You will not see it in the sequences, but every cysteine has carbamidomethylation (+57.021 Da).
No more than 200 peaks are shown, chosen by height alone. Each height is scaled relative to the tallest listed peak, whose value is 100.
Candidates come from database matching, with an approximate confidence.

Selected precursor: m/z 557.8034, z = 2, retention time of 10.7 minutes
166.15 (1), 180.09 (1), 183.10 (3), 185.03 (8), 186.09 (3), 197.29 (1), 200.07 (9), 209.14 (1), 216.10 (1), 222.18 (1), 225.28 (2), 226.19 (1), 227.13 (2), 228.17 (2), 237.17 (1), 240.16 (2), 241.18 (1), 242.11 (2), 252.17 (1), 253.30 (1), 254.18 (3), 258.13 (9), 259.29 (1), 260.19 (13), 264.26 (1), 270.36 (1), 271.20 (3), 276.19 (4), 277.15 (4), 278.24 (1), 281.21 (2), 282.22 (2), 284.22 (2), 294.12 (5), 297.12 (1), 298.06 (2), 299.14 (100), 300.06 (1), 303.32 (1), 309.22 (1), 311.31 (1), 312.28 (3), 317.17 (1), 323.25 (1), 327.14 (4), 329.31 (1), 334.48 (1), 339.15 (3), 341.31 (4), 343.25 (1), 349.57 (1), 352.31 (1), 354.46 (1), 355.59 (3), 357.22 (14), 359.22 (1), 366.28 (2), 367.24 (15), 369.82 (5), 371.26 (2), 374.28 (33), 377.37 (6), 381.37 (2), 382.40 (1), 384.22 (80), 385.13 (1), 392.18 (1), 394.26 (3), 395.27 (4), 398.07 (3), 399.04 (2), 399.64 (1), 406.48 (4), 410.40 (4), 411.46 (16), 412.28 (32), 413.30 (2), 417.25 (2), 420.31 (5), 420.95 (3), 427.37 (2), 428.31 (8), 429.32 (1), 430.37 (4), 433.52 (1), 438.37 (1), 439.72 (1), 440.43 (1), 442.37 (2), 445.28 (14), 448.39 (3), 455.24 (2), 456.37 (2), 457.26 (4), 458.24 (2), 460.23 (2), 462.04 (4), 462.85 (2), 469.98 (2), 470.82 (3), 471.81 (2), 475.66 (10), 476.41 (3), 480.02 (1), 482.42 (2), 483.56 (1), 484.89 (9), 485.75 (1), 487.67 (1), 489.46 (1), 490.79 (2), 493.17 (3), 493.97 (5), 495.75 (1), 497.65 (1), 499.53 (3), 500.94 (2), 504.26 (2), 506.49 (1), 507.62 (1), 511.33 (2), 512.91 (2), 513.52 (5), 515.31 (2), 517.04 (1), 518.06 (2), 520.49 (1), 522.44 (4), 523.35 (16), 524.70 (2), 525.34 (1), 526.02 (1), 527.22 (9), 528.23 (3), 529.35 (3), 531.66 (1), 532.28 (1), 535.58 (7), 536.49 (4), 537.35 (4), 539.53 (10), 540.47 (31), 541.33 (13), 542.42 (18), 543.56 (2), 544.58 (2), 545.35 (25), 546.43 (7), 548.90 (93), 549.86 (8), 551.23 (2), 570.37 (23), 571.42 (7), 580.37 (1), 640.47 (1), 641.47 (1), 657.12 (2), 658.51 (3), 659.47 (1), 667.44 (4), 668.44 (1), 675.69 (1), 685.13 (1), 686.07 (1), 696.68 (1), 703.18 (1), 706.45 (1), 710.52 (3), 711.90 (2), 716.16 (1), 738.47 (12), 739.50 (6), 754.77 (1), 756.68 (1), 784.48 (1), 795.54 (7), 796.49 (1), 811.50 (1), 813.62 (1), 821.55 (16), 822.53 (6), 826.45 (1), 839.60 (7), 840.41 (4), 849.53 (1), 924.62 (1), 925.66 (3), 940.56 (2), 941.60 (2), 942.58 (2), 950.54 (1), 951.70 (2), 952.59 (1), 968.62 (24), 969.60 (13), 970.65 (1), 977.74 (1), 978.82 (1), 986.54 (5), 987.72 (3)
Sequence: HRYLPATEK 99%
Modified residues: none; Monoisotopic mass: 1113.5931 Da; Mass error: -0.8 ppm; Share of listed intensity explained: 30%; Cleavages seen: 7 of 8; Organism: Bacillus subtilis; Precursor neutral mass: 1113.592 Da; Stretches of unproven order: H1-R2
Fragment matches: 377.37: y3 | 448.39: y4 | 545.35: y5 | 658.51: y6 | 821.55: y7 | 457.26: b3 | 570.37: b4 | 667.44: b5 | 738.47: b6 | 839.60: b7 | 968.62: b8 | 484.89: b8²⁺ | 258.13: y2-H2O | 430.37: y4-H2O | 542.42: a4 | 411.46: y7²⁺ or b7-H2O²⁺ | 548.90: precursor-H2O²⁺ | 546.43: y5 M+1 | 571.42: b4 M+1 | 659.47: y6 M+1 | 668.44: b5 M+1 | 739.50: b6 M+1 | 840.41: b7 M+1 | 969.60: b8 M+1

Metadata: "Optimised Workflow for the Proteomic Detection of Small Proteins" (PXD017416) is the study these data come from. The sample originates from Bacillus subtilis subsp. subtilis str. 168. Recorded for this sample: strain: 168 trp+; material: cells (intracellular proteins); extract: Lys-C digest; method: LTQ Orbitrap Elite, CID. For these spectra the fragmentation method was CID. Expect fragment mass errors of up to 0.5 m/z.